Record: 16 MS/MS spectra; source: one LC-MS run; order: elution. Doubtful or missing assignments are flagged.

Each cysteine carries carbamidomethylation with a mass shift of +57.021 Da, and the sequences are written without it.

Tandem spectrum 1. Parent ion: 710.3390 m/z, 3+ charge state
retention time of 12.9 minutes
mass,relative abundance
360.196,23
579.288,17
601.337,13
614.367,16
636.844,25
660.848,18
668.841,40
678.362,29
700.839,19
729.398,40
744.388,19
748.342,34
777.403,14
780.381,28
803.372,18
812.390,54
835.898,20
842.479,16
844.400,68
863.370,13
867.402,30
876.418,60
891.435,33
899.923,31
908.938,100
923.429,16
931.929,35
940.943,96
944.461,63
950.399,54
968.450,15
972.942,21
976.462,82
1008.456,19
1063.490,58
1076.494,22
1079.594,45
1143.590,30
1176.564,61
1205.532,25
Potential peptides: {"LAEQAERYDEM[Oxidation]VVEM[Oxidation]RK": "good"}
Theoretical neutral mass: 2127.9929 Da
Share of listed intensity explained: 39%
Backbone bonds with an ion: 7 of 16
Assignments: 579.288 y(4); 678.362 y(5); 780.381 b(7)-18; 812.390 y(13)-64^2+; 844.400 y(13)^2+; 899.923 y(14)-17^2+; 940.943 y(15)-64^2+; 944.461 b(8)-17; 972.942 y(15)^2+; 976.462 y(16)-64^2+; 1008.456 y(16)^2+; 1076.494 b(9); 1205.532 b(10)

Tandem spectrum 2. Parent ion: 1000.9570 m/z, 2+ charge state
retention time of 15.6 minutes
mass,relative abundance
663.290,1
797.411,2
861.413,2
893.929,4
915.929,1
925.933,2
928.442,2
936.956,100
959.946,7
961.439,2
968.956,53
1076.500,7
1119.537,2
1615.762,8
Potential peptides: {"LAEQAERYDEM[Oxidation]VVEM[Oxidation]R": "tentative"}
Assignments: 861.413 y(7)-64; 968.956 precursor-64^2+; 1076.500 b(9); 1615.762 b(14)-64

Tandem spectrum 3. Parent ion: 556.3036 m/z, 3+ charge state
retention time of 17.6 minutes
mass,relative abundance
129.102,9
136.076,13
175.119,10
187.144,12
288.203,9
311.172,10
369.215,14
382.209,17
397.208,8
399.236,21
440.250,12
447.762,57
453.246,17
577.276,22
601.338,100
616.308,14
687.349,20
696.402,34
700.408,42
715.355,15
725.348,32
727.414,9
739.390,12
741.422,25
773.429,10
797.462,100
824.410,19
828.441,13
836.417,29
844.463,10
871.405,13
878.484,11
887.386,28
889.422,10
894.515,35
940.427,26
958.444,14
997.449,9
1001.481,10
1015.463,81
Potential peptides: {"FASAAPAAAAAAPAAAAAPK": "tentative"}
Assignments: 129.102 y(1)-18; 369.215 y(4)-17; 440.250 y(5)-17; 616.308 b(7); 687.349 b(8); 696.402 y(8)

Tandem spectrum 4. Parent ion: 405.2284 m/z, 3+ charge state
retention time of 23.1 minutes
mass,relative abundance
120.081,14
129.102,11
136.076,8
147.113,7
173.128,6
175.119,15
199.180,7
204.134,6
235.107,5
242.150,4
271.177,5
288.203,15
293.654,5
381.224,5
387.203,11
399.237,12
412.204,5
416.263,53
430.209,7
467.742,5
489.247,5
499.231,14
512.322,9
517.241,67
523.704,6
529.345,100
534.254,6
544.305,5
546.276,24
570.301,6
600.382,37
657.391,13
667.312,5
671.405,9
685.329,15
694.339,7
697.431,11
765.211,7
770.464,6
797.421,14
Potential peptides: {"DKWSPALQIR": "firm"}
Theoretical neutral mass: 1212.6615 Da
Share of listed intensity explained: 65%
Backbone bonds with an ion: 7 of 9
Assignments: 175.119 y(1); 242.150 internal LQ; 271.177 y(2)-17; 288.203 y(2); 399.237 y(3)-17; 416.263 y(3); 430.209 b(3); 489.247 a(4); 499.231 b(4)-18; 512.322 y(4)-17; 517.241 b(4); 529.345 y(4); 600.382 y(5); 685.329 b(6); 697.431 y(6)

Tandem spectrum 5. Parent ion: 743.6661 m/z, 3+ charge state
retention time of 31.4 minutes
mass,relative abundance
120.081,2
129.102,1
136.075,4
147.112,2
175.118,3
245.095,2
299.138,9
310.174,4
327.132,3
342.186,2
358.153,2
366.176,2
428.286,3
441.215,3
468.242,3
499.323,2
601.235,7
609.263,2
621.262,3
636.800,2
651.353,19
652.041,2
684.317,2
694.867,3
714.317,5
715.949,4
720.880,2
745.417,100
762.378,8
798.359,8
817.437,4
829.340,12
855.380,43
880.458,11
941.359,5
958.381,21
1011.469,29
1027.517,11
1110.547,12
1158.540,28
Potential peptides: {"YGHNEIDEPM[Oxidation]FTQPLMYK": "good"}
Theoretical neutral mass: 2227.9918 Da
Share of listed intensity explained: 30%
Backbone bonds with an ion: 11 of 17
Assignments: 120.081 imm F; 129.102 y(1)-18; 136.075 imm Y; 147.112 y(1); 310.174 y(2); 358.153 b(3); 441.215 y(3); 601.235 b(5); 651.353 y(5); 714.317 b(6); 762.378 y(6)-17; 829.340 b(7); 880.458 y(7); 941.359 b(8)-17; 958.381 b(8); 1027.517 y(8)

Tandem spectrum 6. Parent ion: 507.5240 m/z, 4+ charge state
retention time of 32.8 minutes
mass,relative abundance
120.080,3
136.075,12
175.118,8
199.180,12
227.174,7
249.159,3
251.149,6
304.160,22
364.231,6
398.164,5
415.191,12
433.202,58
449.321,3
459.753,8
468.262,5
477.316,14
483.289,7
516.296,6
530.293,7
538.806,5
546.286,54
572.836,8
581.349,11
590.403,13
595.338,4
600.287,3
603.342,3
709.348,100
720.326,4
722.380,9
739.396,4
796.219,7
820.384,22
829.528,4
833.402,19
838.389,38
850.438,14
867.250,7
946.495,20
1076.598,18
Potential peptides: {"IILHLKDDQLEYLEER": "firm"}
Theoretical neutral mass: 2026.0735 Da
Share of listed intensity explained: 73%
Backbone bonds with an ion: 10 of 15
Assignments: 136.075 imm Y; 175.118 y(1); 199.180 a(2); 227.174 b(2); 251.149 internal LH; 304.160 y(2); 364.231 internal ILH; 415.191 y(3)-18; 433.202 y(3); 449.321 a(4); 477.316 b(4); 530.293 b(9)-17^2+; 538.806 b(9)^2+; 546.286 y(4); 590.403 b(5); 709.348 y(5); 820.384 y(6)-18; 838.389 y(6); 1076.598 b(9)

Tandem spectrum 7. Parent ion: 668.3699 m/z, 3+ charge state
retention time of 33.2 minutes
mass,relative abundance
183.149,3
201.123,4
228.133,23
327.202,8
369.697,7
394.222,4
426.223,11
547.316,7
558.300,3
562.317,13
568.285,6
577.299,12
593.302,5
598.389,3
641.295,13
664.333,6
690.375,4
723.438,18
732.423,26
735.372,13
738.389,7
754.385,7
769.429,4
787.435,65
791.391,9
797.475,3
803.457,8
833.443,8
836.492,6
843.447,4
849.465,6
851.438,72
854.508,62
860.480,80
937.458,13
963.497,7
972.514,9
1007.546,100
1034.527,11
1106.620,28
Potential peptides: {"KVTVLGAAGGIGQPLSM[Oxidation]LM[Oxidation]K": "good"}
Theoretical neutral mass: 2002.0955 Da
Share of listed intensity explained: 44%
Backbone bonds with an ion: 6 of 19
Assignments: 228.133 internal GGI; 394.222 y(7)-64^2+; 426.223 y(7)^2+; 577.299 y(5)-64; 598.389 b(6); 641.295 y(5); 723.438 b(8)-17; 754.385 y(6); 787.435 y(7)-64; 797.475 b(9); 836.492 b(10)-18; 851.438 y(7); 854.508 b(10); 972.514 y(9)-64

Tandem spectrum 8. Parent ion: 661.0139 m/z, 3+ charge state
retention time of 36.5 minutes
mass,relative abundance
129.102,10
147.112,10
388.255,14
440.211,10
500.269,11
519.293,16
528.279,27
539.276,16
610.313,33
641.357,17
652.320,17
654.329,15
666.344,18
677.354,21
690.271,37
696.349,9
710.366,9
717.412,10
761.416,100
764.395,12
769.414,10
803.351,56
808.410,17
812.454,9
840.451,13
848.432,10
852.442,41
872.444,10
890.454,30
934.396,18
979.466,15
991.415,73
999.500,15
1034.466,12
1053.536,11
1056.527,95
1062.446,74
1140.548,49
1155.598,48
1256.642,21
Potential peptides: {"QSLEVAPTVGFSVDEFKK": "good"}
Theoretical neutral mass: 1980.0204 Da
Share of listed intensity explained: 34%
Backbone bonds with an ion: 8 of 17
Assignments: 129.102 y(1)-18; 147.112 y(1); 440.211 b(4)-18; 539.276 b(5)-18; 610.313 b(6)-18; 666.344 y(5); 677.354 y(12)^2+; 808.410 b(8)-18; 852.442 y(7); 999.500 y(8); 1056.527 y(9); 1155.598 y(10); 1256.642 y(11)

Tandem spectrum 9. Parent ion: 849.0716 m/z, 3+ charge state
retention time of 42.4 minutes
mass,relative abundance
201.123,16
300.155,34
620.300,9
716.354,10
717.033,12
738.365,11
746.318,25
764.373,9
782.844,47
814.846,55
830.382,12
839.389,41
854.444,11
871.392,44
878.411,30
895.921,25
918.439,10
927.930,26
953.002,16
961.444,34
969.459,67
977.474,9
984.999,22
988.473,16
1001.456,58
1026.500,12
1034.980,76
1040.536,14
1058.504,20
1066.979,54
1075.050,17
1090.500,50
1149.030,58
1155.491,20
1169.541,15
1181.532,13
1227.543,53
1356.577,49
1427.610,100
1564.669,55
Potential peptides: {"ALDIMFILHAEHEM[Oxidation]NCSTAAVR": "good"}
Theoretical neutral mass: 2544.1923 Da
Share of listed intensity explained: 52%
Backbone bonds with an ion: 9 of 21
Assignments: 300.155 b(3); 746.318 y(13)^2+; 764.373 y(7); 782.844 y(14)-64^2+; 814.846 y(14)^2+; 839.389 y(15)-64^2+; 871.392 y(15)^2+; 878.411 y(8); 927.930 y(16)^2+; 961.444 y(9)-64; 969.459 y(17)-64^2+; 1001.456 y(17)^2+; 1034.980 y(18)-64^2+; 1066.979 y(18)^2+; 1227.543 y(11)-64

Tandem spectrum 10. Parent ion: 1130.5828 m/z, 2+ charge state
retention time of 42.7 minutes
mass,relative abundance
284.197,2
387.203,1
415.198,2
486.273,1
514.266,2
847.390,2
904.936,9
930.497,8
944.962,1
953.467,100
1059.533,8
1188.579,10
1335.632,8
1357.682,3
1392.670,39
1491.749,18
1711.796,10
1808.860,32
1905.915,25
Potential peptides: {"LIGAPPGYVGFEEGGQLTEAVR": "good"}
Theoretical neutral mass: 2259.1535 Da
Share of listed intensity explained: 98%
Backbone bonds with an ion: 10 of 21
Assignments: 284.197 b(3); 415.198 internal PPGY; 514.266 internal PPGYV; 847.390 y(16)-18^2+; 904.936 y(17)^2+; 930.497 y(9); 944.962 y(18)-17^2+; 953.467 y(18)^2+; 1059.533 y(10); 1188.579 y(11); 1335.632 y(12); 1392.670 y(13); 1491.749 y(14); 1711.796 y(16); 1808.860 y(17); 1905.915 y(18)

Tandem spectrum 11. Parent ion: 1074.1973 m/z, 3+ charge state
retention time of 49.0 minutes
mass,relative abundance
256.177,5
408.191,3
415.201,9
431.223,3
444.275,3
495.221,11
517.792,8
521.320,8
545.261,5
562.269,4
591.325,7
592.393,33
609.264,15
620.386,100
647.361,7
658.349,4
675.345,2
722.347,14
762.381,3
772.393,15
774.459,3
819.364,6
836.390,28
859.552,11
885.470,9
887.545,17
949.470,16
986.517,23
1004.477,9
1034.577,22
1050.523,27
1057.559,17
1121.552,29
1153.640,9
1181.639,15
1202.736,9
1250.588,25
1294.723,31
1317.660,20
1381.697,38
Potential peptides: {"RVPPAVPGIM[Oxidation]FLSGGQSEMEATLNLNSM[Oxidation]NK": "firm"}
Theoretical neutral mass: 3219.5726 Da
Share of listed intensity explained: 84%
Backbone bonds with an ion: 17 of 29
Assignments: 256.177 b(2); 408.191 y(3); 415.201 internal PGIM[Oxidation]; 431.223 y(4)-64; 444.275 b(9)^2+; 495.221 y(4); 517.792 b(10)^2+; 521.320 b(5); 562.269 internal PGIM[Oxidation]F; 591.325 b(11)^2+; 592.393 a(6); 609.264 y(5); 620.386 b(6); 658.349 y(6)-64; 722.347 y(6); 772.393 y(7)-64; 774.459 b(8); 819.364 y(7)-17; 836.390 y(7); 859.552 a(9); 885.470 y(8)-64; 887.545 b(9); 949.470 y(8); 986.517 y(9)-64; 1034.577 b(10); 1050.523 y(9); 1057.559 y(10)-64; 1121.552 y(10); 1181.639 b(11); 1250.588 y(11); 1294.723 b(12)

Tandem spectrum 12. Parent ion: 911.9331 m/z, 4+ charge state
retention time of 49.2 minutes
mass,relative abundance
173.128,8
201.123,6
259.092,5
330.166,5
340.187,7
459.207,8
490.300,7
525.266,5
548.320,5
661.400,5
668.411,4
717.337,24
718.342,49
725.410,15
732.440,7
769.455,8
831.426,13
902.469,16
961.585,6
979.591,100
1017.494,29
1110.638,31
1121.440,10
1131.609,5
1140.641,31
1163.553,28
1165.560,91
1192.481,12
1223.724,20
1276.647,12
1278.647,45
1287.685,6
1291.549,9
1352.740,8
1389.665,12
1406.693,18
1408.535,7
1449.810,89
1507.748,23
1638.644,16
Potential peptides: {"SLEEVGAGDQGHMFGYATDETPELMPLTHVLATK": "good"}
Theoretical neutral mass: 3643.7174 Da
Share of listed intensity explained: 40%
Backbone bonds with an ion: 9 of 33
Assignments: 173.128 a(2); 201.123 b(2); 330.166 b(3); 340.187 internal PEL; 459.207 b(4); 490.300 y(9)^2+; 548.320 internal PLTHV; 661.400 internal PLTHVL; 668.411 y(6); 725.410 y(13)^2+; 769.455 y(7); 961.585 y(9)-18; 979.591 y(9); 1110.638 y(10); 1223.724 y(11); 1449.810 y(13)

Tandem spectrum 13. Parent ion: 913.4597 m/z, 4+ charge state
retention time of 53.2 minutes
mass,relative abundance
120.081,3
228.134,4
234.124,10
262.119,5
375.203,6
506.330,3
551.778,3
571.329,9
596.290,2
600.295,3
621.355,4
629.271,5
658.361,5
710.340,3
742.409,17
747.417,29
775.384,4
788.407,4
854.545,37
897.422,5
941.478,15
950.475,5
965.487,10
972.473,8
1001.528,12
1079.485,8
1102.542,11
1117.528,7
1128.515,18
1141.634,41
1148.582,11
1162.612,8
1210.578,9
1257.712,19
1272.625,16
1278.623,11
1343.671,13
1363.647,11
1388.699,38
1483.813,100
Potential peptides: {"NFIDTGAGVIDEDYRGPVGVVLFNHSEQDFIVK": "good"}
Theoretical neutral mass: 3649.8053 Da
Share of listed intensity explained: 24%
Backbone bonds with an ion: 9 of 32
Assignments: 120.081 imm F; 228.134 internal AGV; 234.124 a(2); 262.119 b(2); 375.203 b(3); 506.330 y(4); 551.778 y(9)^2+; 600.295 y(10)-17^2+; 621.355 y(5); 788.407 y(13)^2+; 965.487 y(8); 1102.542 y(9); 1343.671 b(25)^2+; 1363.647 y(11); 1388.699 y(24)^2+

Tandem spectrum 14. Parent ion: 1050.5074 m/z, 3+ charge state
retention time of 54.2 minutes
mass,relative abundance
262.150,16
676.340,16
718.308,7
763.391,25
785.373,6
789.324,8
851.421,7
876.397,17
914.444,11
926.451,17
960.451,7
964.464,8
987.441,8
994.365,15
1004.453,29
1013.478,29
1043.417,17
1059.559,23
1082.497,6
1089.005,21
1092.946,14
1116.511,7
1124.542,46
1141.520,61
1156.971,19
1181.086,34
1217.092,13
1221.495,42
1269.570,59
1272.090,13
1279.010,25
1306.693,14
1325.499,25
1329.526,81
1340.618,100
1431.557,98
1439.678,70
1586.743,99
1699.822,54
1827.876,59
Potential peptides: {"SGSAADTQAIASYVQLFVAQHQAESGEEVR": "good"}
Theoretical neutral mass: 3148.5061 Da
Share of listed intensity explained: 54%
Backbone bonds with an ion: 11 of 29
Assignments: 789.324 b(9); 876.397 y(8); 914.444 y(16)^2+; 1004.453 y(9); 1124.542 y(20)^2+; 1141.520 y(10); 1181.086 y(21)^2+; 1269.570 y(11); 1272.090 b(25)-18^2+; 1340.618 y(12); 1439.678 y(13); 1586.743 y(14); 1699.822 y(15); 1827.876 y(16)

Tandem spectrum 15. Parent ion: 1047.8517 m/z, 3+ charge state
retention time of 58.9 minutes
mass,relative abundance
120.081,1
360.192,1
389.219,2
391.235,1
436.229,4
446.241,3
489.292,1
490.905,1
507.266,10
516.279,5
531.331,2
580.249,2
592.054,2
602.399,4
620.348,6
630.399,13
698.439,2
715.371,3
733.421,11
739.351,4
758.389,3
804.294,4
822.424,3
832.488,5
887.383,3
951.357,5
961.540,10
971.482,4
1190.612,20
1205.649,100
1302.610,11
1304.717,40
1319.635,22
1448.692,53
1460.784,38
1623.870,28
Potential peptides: {"KIAAFVPM[Oxidation]DGCLNFIEENDEVLIAGFGR": "good"}
Theoretical neutral mass: 3140.5311 Da
Share of listed intensity explained: 38%
Backbone bonds with an ion: 10 of 27
Assignments: 120.081 imm F; 389.219 internal AAFV; 436.229 y(4); 507.266 y(5); 531.331 b(5); 602.399 a(6); 620.348 y(6); 630.399 b(6); 832.488 y(8); 961.540 y(9); 1190.612 y(11); 1302.610 b(12)-17; 1319.635 b(12); 1448.692 y(13)

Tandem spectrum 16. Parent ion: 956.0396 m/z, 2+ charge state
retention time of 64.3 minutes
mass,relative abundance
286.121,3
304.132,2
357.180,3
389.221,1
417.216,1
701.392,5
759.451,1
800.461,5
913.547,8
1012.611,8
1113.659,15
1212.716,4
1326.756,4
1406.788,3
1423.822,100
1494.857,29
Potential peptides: {"MTAIAPNVTVLVGELVGAR": "firm"}
Theoretical neutral mass: 1910.0659 Da
Share of listed intensity explained: 94%
Backbone bonds with an ion: 8 of 18
Assignments: 286.121 b(3)-18; 304.132 b(3); 389.221 a(4); 417.216 b(4); 701.392 y(7); 800.461 y(8); 913.547 y(9); 1012.611 y(10); 1113.659 y(11); 1406.788 y(14)-17; 1423.822 y(14); 1494.857 y(15)

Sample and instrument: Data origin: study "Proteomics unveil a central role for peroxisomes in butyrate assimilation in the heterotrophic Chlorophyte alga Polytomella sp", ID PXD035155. Organism: Polytomella sp. SAG 198.80. The sample: strain: SAG 198.80; material: cells; medium: HBP medium with butyrate (1 gC/L); time: exponential growth phase. The proteins were cleaved with trypsin. The experiment used Q Exactive HF as its mass spectrometer.